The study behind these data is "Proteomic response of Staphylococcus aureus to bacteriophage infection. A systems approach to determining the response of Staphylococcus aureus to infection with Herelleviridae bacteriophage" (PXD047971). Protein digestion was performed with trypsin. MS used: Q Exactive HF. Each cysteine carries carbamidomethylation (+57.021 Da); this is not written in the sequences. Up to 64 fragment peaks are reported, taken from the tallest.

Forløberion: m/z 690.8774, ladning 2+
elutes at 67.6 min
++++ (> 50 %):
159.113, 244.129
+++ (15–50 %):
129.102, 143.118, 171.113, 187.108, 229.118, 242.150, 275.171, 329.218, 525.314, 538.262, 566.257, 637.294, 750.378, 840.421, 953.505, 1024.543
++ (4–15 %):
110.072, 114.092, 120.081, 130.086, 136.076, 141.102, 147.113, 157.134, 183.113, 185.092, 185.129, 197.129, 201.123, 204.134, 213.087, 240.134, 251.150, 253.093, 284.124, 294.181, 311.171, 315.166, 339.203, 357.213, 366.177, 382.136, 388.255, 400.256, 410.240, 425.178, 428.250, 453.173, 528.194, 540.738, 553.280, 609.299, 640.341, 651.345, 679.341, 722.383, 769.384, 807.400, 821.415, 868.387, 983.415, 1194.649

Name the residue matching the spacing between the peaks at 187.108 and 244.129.
A residue mass of 57.021, that of glycine (G), matches the observed gap of 57.021.

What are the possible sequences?
SVGLALAEDHLAGK (99%)

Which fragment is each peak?
147.11 y_1, 204.13 y_2, 275.17 y_3, 388.26 y_4, 525.31 y_5, 640.34 y_6, 769.38 y_7, 840.42 y_8, 953.51 y_9, 1024.54 y_10, 1194.65 y_12, 187.11 b_2, 244.13 b_3, 357.21 b_4, 428.25 b_5, 129.10 y_1-H2O, 130.09 y_1-NH3, 339.20 b_4-H2O, 410.24 b_5-H2O, 159.11 a_2, 329.22 a_4, 400.26 a_5, 143.12 internal GL-CO, 157.13 internal LA-CO, 171.11 internal GL, 185.13 internal LA, 242.15 internal GLA, 251.15 internal HL, 253.09 internal DH, 366.18 internal DHL, 382.14 internal EDH, 453.17 internal AEDH, 110.07 imm. H